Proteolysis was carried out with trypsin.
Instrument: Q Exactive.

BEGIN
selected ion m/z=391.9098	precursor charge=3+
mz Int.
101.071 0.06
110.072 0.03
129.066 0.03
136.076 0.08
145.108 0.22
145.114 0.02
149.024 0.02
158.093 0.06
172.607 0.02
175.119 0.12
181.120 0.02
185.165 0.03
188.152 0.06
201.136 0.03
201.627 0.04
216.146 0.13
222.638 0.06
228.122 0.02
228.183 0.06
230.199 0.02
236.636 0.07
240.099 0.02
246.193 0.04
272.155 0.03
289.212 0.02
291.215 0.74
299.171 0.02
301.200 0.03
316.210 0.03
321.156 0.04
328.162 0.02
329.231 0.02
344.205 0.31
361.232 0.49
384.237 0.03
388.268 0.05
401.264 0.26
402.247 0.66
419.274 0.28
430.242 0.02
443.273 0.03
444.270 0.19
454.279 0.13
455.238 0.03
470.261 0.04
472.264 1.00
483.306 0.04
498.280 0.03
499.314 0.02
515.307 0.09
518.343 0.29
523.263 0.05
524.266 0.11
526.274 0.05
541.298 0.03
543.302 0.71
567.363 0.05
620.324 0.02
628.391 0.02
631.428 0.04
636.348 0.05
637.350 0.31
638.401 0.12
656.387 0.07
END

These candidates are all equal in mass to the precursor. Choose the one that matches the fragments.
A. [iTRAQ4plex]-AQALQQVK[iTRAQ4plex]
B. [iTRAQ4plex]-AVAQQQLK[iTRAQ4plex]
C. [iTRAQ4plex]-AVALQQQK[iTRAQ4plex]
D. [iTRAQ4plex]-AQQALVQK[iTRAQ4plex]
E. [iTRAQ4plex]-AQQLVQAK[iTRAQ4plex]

D
The matched b and y ions number 5 for A, 2 for B, 3 for C, 9 for D and 4 for E.

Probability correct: 99%
Fragment ions: {"y1 +K[iTRAQ4plex]": 291.215, "y2 +Q": 419.274, "y3 +V": 518.343, "y4 +L": 631.428, "b1 +[iTRAQ4plex]-A": 216.146, "b2 +Q": 344.205, "b3 +Q": 472.264, "b4 +A": 543.302, "b5 +L": 656.387, "y2-H2O": 401.264, "y2-NH3": 402.247, "y2-NH3++": 201.627, "b3-NH3": 455.238, "b4-NH3": 526.274, "a1": 188.152, "a2": 316.210, "a3": 444.270, "a4": 515.307, "a5": 628.391, "internal QQA": 328.162, "Q immonium": 101.071, "tag ion": 145.108}